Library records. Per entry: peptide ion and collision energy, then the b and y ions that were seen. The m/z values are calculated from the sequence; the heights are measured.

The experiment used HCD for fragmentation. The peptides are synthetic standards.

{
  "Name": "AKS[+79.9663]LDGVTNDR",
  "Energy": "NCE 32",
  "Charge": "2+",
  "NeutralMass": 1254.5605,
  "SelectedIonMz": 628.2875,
  "peaks": [[1056.436,320,"y9"],[889.437,620,"y8"],[776.353,630,"y7"],[751.339,20,"b7"],[661.326,1000,"y6"],[604.305,110,"y5"],[595.249,80,"b5"],[592.769,90,"y10^2"],[505.237,330,"y4"],[404.189,70,"y3"],[367.138,40,"b3"],[290.146,40,"y2"],[200.139,880,"b2"],[175.119,290,"y1"]]
}

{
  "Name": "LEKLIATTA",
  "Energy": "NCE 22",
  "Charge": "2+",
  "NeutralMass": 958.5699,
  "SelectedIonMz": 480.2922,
  "peaks": [[870.529,110,"b8"],[846.493,140,"y8"],[769.482,650,"b7"],[717.451,430,"y7"],[668.434,340,"b6"],[597.397,590,"b5"],[589.356,40,"y6"],[484.313,170,"b4"],[476.271,70,"y5"],[435.768,330,"b8^2"],[385.245,80,"b7^2"],[371.229,70,"b3"],[363.187,300,"y4"],[334.721,10,"b6^2"],[292.150,220,"y3"],[243.134,360,"b2"],[191.103,1000,"y2"]]
}

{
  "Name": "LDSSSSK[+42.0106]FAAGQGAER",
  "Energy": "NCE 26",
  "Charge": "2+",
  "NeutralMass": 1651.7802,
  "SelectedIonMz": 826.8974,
  "peaks": [[1250.612,180,"y12"],[1221.575,60,"b12"],[1163.580,290,"y11"],[1076.548,250,"y10"],[1036.495,130,"b10"],[965.457,150,"b9"],[906.443,1000,"y9"],[894.420,110,"b8"],[759.374,860,"y8"],[747.352,130,"b7"],[712.842,130,"y14^2"],[688.337,700,"y7"],[669.326,80,"y13^2"],[625.810,60,"y12^2"],[617.300,960,"y6"],[560.279,140,"y5"],[490.214,40,"b5"],[432.220,340,"y4"],[403.182,60,"b4"],[375.199,50,"y3"],[316.150,90,"b3"],[304.162,100,"y2"],[229.118,110,"b2"],[175.119,160,"y1"]]
}

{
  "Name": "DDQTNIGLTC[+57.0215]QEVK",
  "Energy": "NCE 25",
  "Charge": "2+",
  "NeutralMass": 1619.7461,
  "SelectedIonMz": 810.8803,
  "peaks": [[1262.641,120,"y11"],[1161.593,150,"y10"],[1047.550,190,"y9"],[934.466,1000,"y8"],[877.445,90,"y7"],[857.400,30,"b8"],[764.361,200,"y6"],[695.853,40,"y12^2"],[687.294,190,"b6"],[663.313,100,"y5"],[631.824,10,"y11^2"],[574.210,70,"b5"],[503.282,20,"y4"],[460.167,90,"b4"],[375.224,10,"y3"],[359.120,80,"b3"],[246.181,30,"y2"],[231.061,30,"b2"],[147.113,60,"y1"]]
}

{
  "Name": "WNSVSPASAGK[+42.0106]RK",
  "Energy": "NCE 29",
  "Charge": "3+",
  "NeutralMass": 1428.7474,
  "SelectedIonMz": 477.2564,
  "peaks": [[943.532,250,"y9"],[856.500,430,"y8"],[759.447,100,"y7"],[688.410,290,"y6"],[622.341,440,"y12^2"],[601.378,160,"y5"],[565.320,620,"y11^2"],[530.341,230,"y4"],[521.804,280,"y10^2"],[472.270,1000,"y9^2"],[428.754,870,"y8^2"],[380.227,70,"y7^2"],[344.709,120,"y6^2"],[303.214,30,"y2"],[301.193,60,"y5^2"],[301.130,50,"b2"],[265.674,20,"y4^2"],[147.113,170,"y1"]]
}

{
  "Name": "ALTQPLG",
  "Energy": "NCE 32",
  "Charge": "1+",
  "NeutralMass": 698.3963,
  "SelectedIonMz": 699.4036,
  "peaks": [[624.372,20,"b6"],[511.287,30,"b5"],[414.235,70,"y4"],[286.176,1000,"y3"],[189.123,130,"y2"],[185.128,300,"b2"]]
}

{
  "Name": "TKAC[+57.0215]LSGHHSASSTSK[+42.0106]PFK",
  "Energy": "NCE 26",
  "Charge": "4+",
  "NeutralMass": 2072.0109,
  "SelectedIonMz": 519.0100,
  "peaks": [[923.483,50,"y8"],[841.899,120,"b16^2"],[836.451,130,"y7"],[756.847,260,"b15^2"],[750.365,170,"y14^2"],[749.419,220,"y6"],[713.331,120,"b14^2"],[706.849,50,"y13^2"],[662.807,280,"b13^2"],[648.372,890,"y5"],[619.291,450,"b12^2"],[615.297,40,"y17^3"],[591.618,30,"y16^3"],[575.775,340,"b11^2"],[561.340,290,"y4"],[540.256,120,"b10^2"],[496.740,110,"b9^2"],[461.218,130,"b4"],[413.196,290,"b12^3"],[391.234,1000,"y3"],[384.186,160,"b11^3"],[375.213,120,"y6^2"],[360.507,40,"b10^3"],[324.689,130,"y5^2"],[294.181,50,"y2"],[281.173,40,"y4^2"],[230.150,120,"b2"],[196.121,60,"y3^2"],[147.113,200,"y1"]]
}

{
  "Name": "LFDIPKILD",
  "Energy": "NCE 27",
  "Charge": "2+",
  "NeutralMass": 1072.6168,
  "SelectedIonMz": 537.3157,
  "peaks": [[960.540,230,"y8"],[940.587,160,"b8"],[827.503,1000,"b7"],[813.472,620,"y7"],[714.419,530,"b6"],[698.445,850,"y6"],[470.797,70,"b8^2"],[414.255,200,"b7^2"],[376.187,190,"b3"],[357.713,120,"b6^2"],[261.160,220,"b2"],[247.129,130,"y2"]]
}

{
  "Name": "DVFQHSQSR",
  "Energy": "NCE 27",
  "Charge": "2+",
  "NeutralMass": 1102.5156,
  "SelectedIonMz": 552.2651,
  "peaks": [[929.411,10,"b8"],[889.427,210,"y7"],[842.379,20,"b7"],[742.359,270,"y6"],[714.321,30,"b6"],[627.289,90,"b5"],[614.300,650,"y5"],[494.752,240,"y8^2"],[490.230,40,"b4"],[477.242,390,"y4"],[445.217,1000,"y7^2"],[390.210,70,"y3"],[371.683,100,"y6^2"],[362.171,120,"b3"],[307.654,120,"y5^2"],[262.151,60,"y2"],[215.103,250,"b2"],[175.119,50,"y1"]]
}

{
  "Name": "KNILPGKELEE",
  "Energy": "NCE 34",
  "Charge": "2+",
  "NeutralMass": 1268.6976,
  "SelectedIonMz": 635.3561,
  "peaks": [[1141.610,50,"y10"],[1027.567,30,"y9"],[993.609,30,"b9"],[914.483,200,"y8"],[880.525,40,"b8"],[801.399,1000,"y7"],[751.482,50,"b7"],[704.346,80,"y6"],[647.325,60,"y5"],[623.388,30,"b6"],[566.366,20,"b5"],[561.830,30,"b10^2"],[497.308,100,"b9^2"],[469.313,410,"b4"],[440.766,50,"b8^2"],[401.203,20,"y7^2"],[390.187,20,"y3"],[356.229,350,"b3"],[277.103,60,"y2"],[243.145,170,"b2"],[148.060,150,"y1"]]
}

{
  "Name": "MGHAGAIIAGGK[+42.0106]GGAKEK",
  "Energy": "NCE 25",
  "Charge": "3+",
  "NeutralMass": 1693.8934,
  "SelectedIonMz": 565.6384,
  "peaks": [[944.516,359,"y10"],[879.451,51,"b10"],[873.479,590,"y9"],[822.429,77,"b9"],[816.457,180,"y8"],[782.434,205,"y17^2"],[774.901,154,"b17^2"],[759.436,51,"y7"],[753.923,180,"y16^2"],[751.392,256,"b8"],[685.394,1000,"y15^2"],[649.875,693,"y14^2"],[638.308,487,"b7"],[621.364,51,"y13^2"],[589.330,436,"y6"],[585.846,51,"y12^2"],[529.304,128,"y11^2"],[525.224,51,"b6"],[472.762,487,"y10^2"],[437.243,410,"y9^2"],[411.718,51,"b9^2"],[408.732,154,"y8^2"],[397.165,205,"b4"],[376.200,77,"b8^2"],[326.128,333,"b3"],[276.155,51,"y2"],[147.113,154,"y1"]]
}